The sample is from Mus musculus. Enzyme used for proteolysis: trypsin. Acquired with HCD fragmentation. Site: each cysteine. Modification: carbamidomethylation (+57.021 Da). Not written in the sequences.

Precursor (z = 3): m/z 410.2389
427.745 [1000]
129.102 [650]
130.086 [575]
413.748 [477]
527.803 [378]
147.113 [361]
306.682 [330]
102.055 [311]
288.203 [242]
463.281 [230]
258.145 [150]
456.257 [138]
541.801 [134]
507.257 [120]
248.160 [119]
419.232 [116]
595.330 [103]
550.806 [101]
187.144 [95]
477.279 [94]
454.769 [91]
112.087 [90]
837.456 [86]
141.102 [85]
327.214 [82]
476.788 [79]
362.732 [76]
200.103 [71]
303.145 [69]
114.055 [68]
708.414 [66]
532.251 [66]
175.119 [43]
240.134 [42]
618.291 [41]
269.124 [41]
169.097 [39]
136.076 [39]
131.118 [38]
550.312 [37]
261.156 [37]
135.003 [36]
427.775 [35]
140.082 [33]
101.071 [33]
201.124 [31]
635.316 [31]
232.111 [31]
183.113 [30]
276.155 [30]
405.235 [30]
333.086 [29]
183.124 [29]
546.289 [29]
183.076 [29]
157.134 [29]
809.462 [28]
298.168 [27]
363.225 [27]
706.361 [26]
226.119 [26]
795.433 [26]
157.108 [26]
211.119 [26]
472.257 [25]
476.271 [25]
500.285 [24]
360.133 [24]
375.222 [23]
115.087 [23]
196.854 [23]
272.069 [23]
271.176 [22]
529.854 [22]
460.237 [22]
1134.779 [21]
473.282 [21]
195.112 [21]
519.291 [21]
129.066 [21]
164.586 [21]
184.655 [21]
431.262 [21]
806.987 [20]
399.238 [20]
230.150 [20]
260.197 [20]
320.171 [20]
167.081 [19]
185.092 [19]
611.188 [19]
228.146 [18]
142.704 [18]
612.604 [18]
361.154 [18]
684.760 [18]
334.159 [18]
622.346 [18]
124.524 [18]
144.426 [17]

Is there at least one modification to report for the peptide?
No.

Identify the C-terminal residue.
Lysine (K).

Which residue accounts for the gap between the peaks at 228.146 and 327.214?
The gap comes to 99.068. The residue that fits is valine (V), residue mass 99.068.

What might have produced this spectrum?
RAVERLEVEK
Chance of being right: 99%

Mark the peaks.
102.055 E immonium | 112.087 R-NH3 immonium | 129.102 y1-H2O | 130.086 y1-NH3 | 147.113 y1 | 211.119 b2-NH3 | 228.146 b2 | 258.145 y2-H2O | 276.155 y2 | 298.168 b5-NH3++ | 306.682 b5++ | 327.214 b3 | 363.225 b6++ | 375.222 y3 | 399.238 internal-ERL | 419.232 b7-NH3++ | 427.745 b7++ | 456.257 b4 | 477.279 b8++ | 541.801 b9++ | 595.330 b5-NH3 | 708.414 b6-NH3 | 837.456 b7-NH3